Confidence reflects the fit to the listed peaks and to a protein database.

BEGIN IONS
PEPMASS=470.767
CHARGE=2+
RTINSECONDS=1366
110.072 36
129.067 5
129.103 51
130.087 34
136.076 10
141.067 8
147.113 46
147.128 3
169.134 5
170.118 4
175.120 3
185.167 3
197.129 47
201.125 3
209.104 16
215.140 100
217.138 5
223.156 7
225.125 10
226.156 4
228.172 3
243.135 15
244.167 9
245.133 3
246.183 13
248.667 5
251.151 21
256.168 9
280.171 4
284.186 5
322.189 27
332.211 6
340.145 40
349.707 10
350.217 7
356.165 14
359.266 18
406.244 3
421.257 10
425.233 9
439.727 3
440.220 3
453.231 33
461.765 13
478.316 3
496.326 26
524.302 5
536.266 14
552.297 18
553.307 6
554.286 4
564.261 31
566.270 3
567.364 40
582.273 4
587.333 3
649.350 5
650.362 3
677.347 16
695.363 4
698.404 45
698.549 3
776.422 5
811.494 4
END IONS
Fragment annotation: y1 +K at 147.11, y2 +V at 246.18, y3 +L at 359.27, y4 +H at 496.33, y4++ at 248.67, y5 +A at 567.36, y5++ at 284.19, y6 +M at 698.40, y6++ at 349.71, y7 +L at 811.49, y7++ at 406.24, b2 +EL at 243.14, b5 +MAH at 582.27, b6 +L at 695.36, y1-H2O at 129.10, y1-NH3 at 130.09, y2-H2O at 228.17, y4-H2O at 478.32, b2-H2O at 225.13, b3-H2O at 356.17, b5-H2O at 564.26, b6-H2O at 677.35, b7-H2O at 776.42, a2 at 215.14, prec-H2O++ at 461.77, internal AH at 209.10, internal LM-CO at 217.14, internal HL-CO at 223.16, internal LM at 245.13, internal HL at 251.15, internal AHL at 322.19, internal MAH at 340.15, internal AHLV at 421.26, internal LMAH at 453.23, H immonium at 110.07
Best hit: ELMAHLVK (0.99)
Mods: none
Elemental formula: C42H73N11O11S
Theoretical neutral mass: 939.5212 Da
Matched intensity: 77%
Bonds covered: 7 of 7
Neutral mass: 939.519 Da
Order taken from the database: none

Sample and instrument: Protease for the digest: trypsin. Fragmentation type: HCD.